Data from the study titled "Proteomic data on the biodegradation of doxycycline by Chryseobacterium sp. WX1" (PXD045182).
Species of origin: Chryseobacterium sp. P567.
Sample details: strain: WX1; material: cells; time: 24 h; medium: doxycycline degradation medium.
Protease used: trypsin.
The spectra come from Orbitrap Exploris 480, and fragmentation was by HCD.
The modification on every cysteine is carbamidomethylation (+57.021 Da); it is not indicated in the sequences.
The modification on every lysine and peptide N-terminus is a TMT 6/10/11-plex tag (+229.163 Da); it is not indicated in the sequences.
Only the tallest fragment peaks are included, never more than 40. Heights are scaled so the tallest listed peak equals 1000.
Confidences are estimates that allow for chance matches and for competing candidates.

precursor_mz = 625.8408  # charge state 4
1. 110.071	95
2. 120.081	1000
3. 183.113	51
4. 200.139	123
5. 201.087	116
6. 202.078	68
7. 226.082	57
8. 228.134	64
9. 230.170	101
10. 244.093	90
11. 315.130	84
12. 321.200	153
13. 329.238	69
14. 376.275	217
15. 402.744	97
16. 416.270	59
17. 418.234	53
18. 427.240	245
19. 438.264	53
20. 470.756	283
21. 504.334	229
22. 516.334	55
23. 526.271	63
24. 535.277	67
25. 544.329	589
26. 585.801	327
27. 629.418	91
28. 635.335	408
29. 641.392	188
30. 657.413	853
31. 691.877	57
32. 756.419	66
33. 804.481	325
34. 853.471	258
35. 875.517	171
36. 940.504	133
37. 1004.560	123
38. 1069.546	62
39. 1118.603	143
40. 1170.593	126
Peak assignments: {"376.28": "y1 +K", "504.33": "y2 +Q", "641.39": "y3 +H", "321.20": "y3²⁺", "756.42": "y4 +D", "853.47": "y5 +P", "427.24": "y5²⁺", "940.50": "y6 +S", "470.76": "y6²⁺", "1069.55": "y7 +E", "535.28": "y7²⁺", "1170.59": "y8 +T", "585.80": "y8²⁺", "635.34": "y9²⁺ +V", "691.88": "y10²⁺ +I", "329.24": "b1 +V", "416.27": "b2 +S", "544.33": "b3 +Q", "657.41": "b4 +L", "804.48": "b5 +F", "875.52": "b6 +A", "1004.56": "b7 +E", "1118.60": "b8 +N", "418.23": "y5-H2O²⁺", "526.27": "y7-H2O²⁺", "516.33": "a3", "629.42": "a4", "200.14": "int(NI-CO)", "201.09": "int(AE)", "226.08": "int(EN-H2O)", "228.13": "int(NI)", "244.09": "int(EN)", "315.13": "int(AEN)", "110.07": "immonium H", "120.08": "immonium F", "230.17": "whole tag"}
Likeliest peptide: VSQLFAENIVTESPDHQK, very likely; VSQIFAENIVTESPDHQK, long shot
The sequence fits with Ile and with Leu.
Theoretical neutral mass: 2499.3375 Da | Precursor mass error: -1.4 ppm | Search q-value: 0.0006 | Measured neutral mass: 2499.334 Da | Order not fixed by the main ion series: none